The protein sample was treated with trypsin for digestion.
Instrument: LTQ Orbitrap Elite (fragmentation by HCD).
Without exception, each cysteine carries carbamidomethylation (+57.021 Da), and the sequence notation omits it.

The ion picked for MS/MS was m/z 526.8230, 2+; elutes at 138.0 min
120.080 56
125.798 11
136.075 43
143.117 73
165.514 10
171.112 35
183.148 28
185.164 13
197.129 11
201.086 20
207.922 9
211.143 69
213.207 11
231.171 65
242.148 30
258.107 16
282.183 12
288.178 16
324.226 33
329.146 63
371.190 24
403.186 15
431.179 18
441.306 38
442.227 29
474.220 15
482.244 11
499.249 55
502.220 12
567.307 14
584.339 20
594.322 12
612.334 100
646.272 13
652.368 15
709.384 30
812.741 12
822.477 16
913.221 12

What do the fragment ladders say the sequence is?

Precursor m/z = 526.8230, charge = 2+, neutral mass = 1051.631 Da.

b ions, from the N-terminus, starting at a proton (1.007):
b2 171.112: +170.105 = perhaps A + V, or G + L/I (order unknown)
b3 242.148: +71.036 = A
b4 371.190: +129.042 = E
b5 499.249: +128.059 = Q
b6 612.334: +113.085 = L/I
b7 709.384: +97.050 = P
b8 822.477: +113.093 = L/I
MH+ minus water minus the last b ion: 212.15 = perhaps L/I + V (order unknown)

That gives [170.105 Da]AEQLPL[212.15 Da]; these steps do not settle the rest. I and L are not distinguished.

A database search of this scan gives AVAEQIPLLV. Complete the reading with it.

AV weighs 170.106, for the gap of 170.105.
LV weighs 212.152, for the gap of 212.15.
The whole peptide comes to 1051.628 Da, against 1051.631 measured.

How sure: very high
Peak annotations: 143.117 [a2+], 171.112 [b2+], 183.148 [int. IP-CO], 201.086 [int. AE], 211.143 [int. IP], 231.171 [y2+], 242.148 [b3+], 258.107 [int. EQ], 324.226 [int. IPL], 329.146 [int. AEQ], 371.190 [b4+], 441.306 [y4+], 442.227 [int. AEQI], 499.249 [b5+], 584.339 [a6+], 594.322 [b6-H2O+], 612.334 [b6+], 709.384 [b7+], 822.477 [b8+]